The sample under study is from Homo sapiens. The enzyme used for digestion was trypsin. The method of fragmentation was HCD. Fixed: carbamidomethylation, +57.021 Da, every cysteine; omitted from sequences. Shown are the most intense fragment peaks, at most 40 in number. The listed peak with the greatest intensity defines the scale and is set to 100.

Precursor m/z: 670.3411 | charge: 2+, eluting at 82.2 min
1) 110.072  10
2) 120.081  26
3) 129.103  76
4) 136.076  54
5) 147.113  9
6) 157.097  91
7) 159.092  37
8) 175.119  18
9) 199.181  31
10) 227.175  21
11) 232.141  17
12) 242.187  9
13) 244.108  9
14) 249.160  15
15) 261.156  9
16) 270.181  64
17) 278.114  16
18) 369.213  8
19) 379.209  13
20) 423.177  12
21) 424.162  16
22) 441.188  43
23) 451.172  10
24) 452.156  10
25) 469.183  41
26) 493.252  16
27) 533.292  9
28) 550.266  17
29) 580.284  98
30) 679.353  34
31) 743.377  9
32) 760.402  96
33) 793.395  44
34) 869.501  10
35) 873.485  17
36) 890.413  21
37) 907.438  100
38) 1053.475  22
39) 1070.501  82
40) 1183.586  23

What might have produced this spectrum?
[+43.0058]-LLYNNVSNFGR (very high)

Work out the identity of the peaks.
y_8 907.438; y_5 580.284; b_6 760.402; b_1 157.097; y_9 1070.501; a_1 129.103; b_2 270.181; imm(Y) 136.076; y_7 793.395; y_6 679.353; imm(F) 120.081; y_10 1183.586; y_9-17 1053.475; y_8-17 890.413; y_1 175.119; y_2 232.141; internal-YN 278.114; y_4 493.252; y_3 379.209; b_6-17 743.377; a_2 242.187

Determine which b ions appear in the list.
b1, b2 and b6.

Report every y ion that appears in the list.
y1, y2, y3, y4, y5, y6, y7, y8, y9 and y10.

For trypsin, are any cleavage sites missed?
None present.